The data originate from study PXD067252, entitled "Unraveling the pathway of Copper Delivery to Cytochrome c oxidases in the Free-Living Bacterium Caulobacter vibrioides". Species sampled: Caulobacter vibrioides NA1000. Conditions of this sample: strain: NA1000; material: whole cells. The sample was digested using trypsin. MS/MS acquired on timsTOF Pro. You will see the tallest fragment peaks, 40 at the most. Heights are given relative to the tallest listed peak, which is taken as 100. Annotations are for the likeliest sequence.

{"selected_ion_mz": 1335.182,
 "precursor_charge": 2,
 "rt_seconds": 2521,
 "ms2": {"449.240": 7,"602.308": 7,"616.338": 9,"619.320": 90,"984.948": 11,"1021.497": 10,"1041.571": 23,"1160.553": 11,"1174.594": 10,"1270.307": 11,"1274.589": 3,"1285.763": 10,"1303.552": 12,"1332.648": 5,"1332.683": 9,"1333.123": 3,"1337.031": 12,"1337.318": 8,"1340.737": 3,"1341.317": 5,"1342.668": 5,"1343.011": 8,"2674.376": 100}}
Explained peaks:
* 619.32 = y5
* 1041.57 = b10
* 1174.59 = y12
Interpretation: SLISAALNRDPDIEVVGGAGDPFEAR
How sure: 60%
Observed mass: 2668.349 Da